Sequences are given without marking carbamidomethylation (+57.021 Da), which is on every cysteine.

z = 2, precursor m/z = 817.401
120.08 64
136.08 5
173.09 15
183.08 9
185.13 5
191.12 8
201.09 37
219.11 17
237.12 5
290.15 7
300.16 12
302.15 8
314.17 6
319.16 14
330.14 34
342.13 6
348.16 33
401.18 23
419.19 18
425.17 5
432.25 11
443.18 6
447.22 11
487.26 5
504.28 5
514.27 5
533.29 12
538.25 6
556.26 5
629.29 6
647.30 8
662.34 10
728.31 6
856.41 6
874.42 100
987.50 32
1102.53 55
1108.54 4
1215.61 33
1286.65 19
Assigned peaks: F immonium at 120.08 | a2 at 173.09 | b2-H2O at 183.08 | AL internal at 185.13 | AF-CO internal at 191.12 | b2 at 201.09 | AF internal at 219.11 | AFA internal at 290.15 | ALD internal at 300.16 | y3 at 319.16 | b3-H2O at 330.14 | PDE internal at 342.13 | b3 at 348.16 | b4-H2O at 401.18 | b4 at 419.19 | y4 at 432.25 | PDET internal at 443.18 | FALD internal at 447.22 | b5-H2O at 514.27 | y5 at 533.29 | PDETI internal at 556.26 | b6-H2O at 629.29 | b6 at 647.30 | y6 at 662.34 | y8-H2O at 856.41 | y8 at 874.42 | y9 at 987.50 | y10 at 1102.53 | y11 at 1215.61 | y12 at 1286.65
Match: EAFALDLPDETIGDK (confidence 0.99)
Formula: C72H112N16O27
Matched intensity: 92%
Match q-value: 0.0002
Source protein: Flagellar motor protein MotA (F7D13_11025, A0ABX6EIL8)
Order not shown by the fragments: E1-A2, P8-D9, G13-K15

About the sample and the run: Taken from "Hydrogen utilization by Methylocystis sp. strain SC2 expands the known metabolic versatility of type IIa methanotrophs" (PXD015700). Source species: Methylocystis hydrogenophila. Conditions of this sample: strain: SC2; material: cells. The proteins had been digested by trypsin. Mass spectrometer used: Q Exactive.